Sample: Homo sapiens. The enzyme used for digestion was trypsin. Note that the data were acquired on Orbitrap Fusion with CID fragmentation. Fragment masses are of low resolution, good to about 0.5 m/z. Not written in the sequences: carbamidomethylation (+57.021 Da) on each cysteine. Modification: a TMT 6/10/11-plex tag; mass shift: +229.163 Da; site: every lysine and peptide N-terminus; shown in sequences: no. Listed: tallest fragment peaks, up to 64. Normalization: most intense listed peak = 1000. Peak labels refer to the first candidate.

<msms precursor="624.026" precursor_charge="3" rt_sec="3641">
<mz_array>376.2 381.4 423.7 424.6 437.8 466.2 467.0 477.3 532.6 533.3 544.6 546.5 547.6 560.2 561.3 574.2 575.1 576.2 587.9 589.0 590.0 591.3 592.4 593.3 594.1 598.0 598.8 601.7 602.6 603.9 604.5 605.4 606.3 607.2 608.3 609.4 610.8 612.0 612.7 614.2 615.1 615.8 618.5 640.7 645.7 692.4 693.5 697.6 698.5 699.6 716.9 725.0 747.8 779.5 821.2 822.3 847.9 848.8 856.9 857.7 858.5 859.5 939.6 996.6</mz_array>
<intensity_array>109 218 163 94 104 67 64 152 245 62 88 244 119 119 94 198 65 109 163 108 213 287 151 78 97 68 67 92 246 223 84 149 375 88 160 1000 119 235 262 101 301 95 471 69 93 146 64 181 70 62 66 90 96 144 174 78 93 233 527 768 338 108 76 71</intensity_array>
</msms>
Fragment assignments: 591.3 = y3 | 546.5 = b6^2+ or y8-H2O^2+ | 381.4 = b3^2+ or y5-H2O^2+ | 590.0 = b7^2+ or y9-H2O^2+ | 697.6 = b9^2+ | 477.3 = y2 | 692.4 = y4 | 779.5 = y5 | 376.2 = y1 | 437.8 = b4^2+ | 747.8 = b10^2+ | 939.6 = y6 | 996.6 = y7 | 466.2 = b5^2+ | 693.5 = y4 13C
Interpretation: KSSIGCSTNTK
Reliability: 99%
Molecular formula: C70[13C]12H143N18[15N]3O25S
Monoisotopic mass: 1869.0598 Da
Bonds covered: 7 of 10
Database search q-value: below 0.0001
Neutral mass: 1869.056 Da
Order not shown by the fragments: K1-I4